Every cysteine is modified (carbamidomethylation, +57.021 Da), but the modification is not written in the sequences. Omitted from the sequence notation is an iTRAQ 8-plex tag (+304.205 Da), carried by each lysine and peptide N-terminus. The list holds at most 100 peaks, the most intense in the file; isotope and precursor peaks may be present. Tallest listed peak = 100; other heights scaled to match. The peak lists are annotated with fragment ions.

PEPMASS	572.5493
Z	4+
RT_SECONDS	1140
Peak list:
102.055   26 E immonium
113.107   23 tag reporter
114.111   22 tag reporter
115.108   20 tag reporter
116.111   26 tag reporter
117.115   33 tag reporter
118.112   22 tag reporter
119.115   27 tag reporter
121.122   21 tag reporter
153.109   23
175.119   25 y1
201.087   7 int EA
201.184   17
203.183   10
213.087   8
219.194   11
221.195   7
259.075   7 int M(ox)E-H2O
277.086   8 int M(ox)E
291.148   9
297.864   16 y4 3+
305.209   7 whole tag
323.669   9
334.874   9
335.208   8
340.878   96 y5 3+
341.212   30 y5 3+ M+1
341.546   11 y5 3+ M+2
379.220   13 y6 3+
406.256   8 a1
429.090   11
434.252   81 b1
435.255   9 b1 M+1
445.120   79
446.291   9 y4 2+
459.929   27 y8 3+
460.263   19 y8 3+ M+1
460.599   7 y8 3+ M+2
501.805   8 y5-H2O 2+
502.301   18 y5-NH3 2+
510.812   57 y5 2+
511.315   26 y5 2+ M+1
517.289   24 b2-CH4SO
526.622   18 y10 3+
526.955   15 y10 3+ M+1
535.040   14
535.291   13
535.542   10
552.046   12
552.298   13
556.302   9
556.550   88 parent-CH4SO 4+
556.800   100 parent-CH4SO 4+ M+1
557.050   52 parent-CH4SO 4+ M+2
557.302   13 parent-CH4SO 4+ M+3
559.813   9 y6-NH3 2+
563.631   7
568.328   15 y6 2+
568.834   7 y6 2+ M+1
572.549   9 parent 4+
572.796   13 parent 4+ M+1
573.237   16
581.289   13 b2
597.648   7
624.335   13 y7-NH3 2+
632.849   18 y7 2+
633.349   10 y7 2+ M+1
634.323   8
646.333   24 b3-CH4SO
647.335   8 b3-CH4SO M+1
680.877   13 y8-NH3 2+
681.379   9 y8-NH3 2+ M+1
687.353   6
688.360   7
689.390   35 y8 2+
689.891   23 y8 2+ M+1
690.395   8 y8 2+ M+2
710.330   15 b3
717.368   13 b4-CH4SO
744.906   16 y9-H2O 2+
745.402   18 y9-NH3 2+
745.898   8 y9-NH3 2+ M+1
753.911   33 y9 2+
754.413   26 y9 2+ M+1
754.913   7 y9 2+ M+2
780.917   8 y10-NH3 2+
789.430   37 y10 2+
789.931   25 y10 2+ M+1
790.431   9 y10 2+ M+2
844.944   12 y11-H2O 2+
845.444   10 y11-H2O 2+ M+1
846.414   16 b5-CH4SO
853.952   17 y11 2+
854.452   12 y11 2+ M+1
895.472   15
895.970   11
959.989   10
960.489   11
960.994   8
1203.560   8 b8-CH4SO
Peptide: EM(ox)EAELEDERKQR (almost certain, 99%)
Modified residues: oxidation on M2
Elemental formula: C80[13C]14H159N27[15N]2O34S
Precursor error: -2.4 ppm
Share of listed intensity explained: 80%
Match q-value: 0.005
Observed mass: 2286.168 Da
Order not shown by the fragments: R10-Q12

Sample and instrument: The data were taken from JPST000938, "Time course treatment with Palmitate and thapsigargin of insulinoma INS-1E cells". Source organism: Rattus rattus. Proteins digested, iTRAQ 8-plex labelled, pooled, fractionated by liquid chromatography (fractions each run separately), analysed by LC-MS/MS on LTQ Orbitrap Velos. Experimental condition: material: INS-1E insulinoma cells; strain: INS-1E. Proteins were subjected to digestion with trypsin. Acquisition: HCD on LTQ Orbitrap Velos.